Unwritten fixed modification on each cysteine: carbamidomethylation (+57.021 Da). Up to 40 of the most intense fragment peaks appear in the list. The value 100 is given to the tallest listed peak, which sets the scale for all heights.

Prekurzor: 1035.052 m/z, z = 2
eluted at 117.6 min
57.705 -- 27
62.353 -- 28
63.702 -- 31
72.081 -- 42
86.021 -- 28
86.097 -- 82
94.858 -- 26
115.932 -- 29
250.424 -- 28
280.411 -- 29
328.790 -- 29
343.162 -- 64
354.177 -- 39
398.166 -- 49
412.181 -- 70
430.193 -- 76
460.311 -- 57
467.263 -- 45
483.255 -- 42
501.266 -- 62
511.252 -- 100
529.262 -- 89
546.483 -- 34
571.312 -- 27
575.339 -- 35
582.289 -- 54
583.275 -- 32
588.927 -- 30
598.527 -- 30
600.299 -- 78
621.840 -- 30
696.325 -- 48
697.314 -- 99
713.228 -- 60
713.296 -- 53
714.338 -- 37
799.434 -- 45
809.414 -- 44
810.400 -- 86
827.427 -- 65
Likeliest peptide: LDNSVAGGIPAGMTPIDSIIK, probability 90%
Modified residues: none; Molecular formula: C90H153N23O30S; Calculated monoisotopic mass: 2068.0874 Da; Matched intensity: 66%; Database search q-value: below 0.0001; Protein's organism: Cryptococcus neoformans; Precursor neutral mass: 2068.089 Da
Assignments:
57.705 -- 27 unknown
62.353 -- 28 unknown
63.702 -- 31 unknown
72.081 -- 42 imm. V
86.021 -- 28 unknown
86.097 -- 82 imm. L/I
94.858 -- 26 unknown
115.932 -- 29 unknown
250.424 -- 28 unknown
280.411 -- 29 unknown
328.790 -- 29 unknown
343.162 -- 64 b3
354.177 -- 39 unknown
398.166 -- 49 unknown
412.181 -- 70 b4-H2O
430.193 -- 76 b4
460.311 -- 57 y4
467.263 -- 45 unknown
483.255 -- 42 unknown
501.266 -- 62 a5
511.252 -- 100 b5-H2O
529.262 -- 89 b5
546.483 -- 34 unknown
571.312 -- 27 unknown
575.339 -- 35 y5
582.289 -- 54 b6-H2O
583.275 -- 32 b6-NH3
588.927 -- 30 unknown
598.527 -- 30 unknown
600.299 -- 78 b6
621.840 -- 30 y12^2
696.325 -- 48 b8-H2O
697.314 -- 99 b8-NH3
713.228 -- 60 unknown
713.296 -- 53 unknown
714.338 -- 37 b8
799.434 -- 45 a9
809.414 -- 44 b9-H2O
810.400 -- 86 b9-NH3
827.427 -- 65 b9

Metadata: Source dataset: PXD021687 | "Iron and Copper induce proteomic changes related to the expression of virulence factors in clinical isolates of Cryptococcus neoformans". The sample analysed here came from Cryptococcus neoformans VNI. Recorded for this sample: strain: clinical isolate 2807 (VNI); material: cytoplasmic protein extract of yeast cells; medium: minimal medium. Digest: trypsin. The mass spectrometer used for acquisition was Q Exactive HF.